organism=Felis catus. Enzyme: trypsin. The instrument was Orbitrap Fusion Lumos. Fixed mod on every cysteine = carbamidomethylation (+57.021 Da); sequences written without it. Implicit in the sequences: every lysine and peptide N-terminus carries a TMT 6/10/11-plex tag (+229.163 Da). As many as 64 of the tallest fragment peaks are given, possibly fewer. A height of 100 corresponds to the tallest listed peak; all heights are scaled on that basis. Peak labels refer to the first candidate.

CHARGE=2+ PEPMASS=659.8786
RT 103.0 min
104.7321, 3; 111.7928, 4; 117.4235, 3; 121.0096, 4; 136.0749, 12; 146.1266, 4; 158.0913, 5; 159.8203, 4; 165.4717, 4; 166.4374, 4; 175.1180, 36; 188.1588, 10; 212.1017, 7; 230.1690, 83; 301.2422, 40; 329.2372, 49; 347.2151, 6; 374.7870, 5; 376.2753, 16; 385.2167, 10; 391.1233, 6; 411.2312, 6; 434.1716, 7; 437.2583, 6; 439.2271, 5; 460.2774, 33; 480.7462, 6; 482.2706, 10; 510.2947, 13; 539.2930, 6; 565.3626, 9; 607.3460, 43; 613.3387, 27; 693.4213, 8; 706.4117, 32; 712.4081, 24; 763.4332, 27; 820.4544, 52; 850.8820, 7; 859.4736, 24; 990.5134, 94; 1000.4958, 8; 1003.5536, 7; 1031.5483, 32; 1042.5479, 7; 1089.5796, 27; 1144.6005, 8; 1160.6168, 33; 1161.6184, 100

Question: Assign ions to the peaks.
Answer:
y9 990.5134
whole tag 230.1690
b6 820.4544
b1 329.2372
b3 607.3460
a1 301.2422
y1 175.1180
b2 460.2774
b4 706.4117
b8 1031.5483
b5 763.4332
y6 613.3387
y8 859.4736
y7 712.4081
y3-NH3 385.2167
y4-NH3 482.2706
PN internal 212.1017
a8 1003.5536
y5-NH3 539.2930
y1-NH3 158.0913

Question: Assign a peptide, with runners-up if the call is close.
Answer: VMFVGGPNIR
Est. probability: 0.99
Runners-up: nothing close

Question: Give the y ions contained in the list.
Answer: y1, y6, y7, y8 and y9.